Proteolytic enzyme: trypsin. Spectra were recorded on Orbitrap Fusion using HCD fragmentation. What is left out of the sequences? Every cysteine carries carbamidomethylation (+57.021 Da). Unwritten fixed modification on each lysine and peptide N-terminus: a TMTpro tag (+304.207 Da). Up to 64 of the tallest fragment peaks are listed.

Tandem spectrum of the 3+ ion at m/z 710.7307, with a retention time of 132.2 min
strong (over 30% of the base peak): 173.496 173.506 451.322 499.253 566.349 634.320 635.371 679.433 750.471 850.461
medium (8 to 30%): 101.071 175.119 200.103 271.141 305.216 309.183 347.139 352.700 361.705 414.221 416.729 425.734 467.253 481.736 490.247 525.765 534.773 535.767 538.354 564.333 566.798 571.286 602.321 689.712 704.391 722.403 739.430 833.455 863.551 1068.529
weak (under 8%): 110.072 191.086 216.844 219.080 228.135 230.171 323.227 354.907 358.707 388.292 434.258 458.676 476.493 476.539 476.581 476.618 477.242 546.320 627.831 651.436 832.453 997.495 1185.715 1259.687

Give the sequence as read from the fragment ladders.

With a charge of 3+, the precursor at m/z 710.7307 amounts to 2129.170 Da as a neutral molecule.

y series, read from the C-terminus, beginning at water plus a proton (19.018):
y1 451.322: +432.304 = K(+304.21)
y2 566.349: +115.027 = D
y3 679.433: +113.084 = L/I
y4 750.471: +71.038 = A
y5 863.551: +113.080 = L/I
MH+ - last y ion: 1266.63 = an open gap

b ladder as read from the N-terminus, with a proton (1.007) as the base:
b? 564.333: +563.326 = tentatively C(+57.02) + V, or M + Q, after taking off the terminal +304.21, order unknown
b? 635.371: +71.038 = A
b? 722.403: +87.032 = S
b? 850.461: +128.058 = Q
b? 997.495: +147.034 = M(+15.99)
b? 1068.529: +71.034 = A

Joining the ladders at b 1068.529 and y 863.551: 199.10 = tentatively A + Q, order unknown

So far the sequence reads [563.326]ASQM(ox)A[199.10]LALDK, with masses in place of the unread parts. L = Leu or Ile.

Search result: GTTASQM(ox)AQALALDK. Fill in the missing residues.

563.326 Da is (tmtpro)-GTT, whose residues add up to 563.324.
199.10 Da is QA, whose residues add up to 199.096.
Total: 2129.165 Da calculated, 2129.170 Da from the precursor.

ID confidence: 0.99
Fragment annotation:
* 101.071 = imm(Q)
* 271.141 = int AQA
* 305.216 = intact tag
* 347.139 = int QM(ox)A
* 451.322 = y1
* 546.320 = b3-H2O
* 564.333 = b3
* 566.349 = y2
* 635.371 = b4
* 679.433 = y3
* 704.391 = b5-H2O
* 722.403 = b5
* 750.471 = y4
* 832.453 = b6-H2O
* 833.455 = b6-H2O iso1
* 850.461 = b6
* 863.551 = y5
* 997.495 = b7
* 1068.529 = b8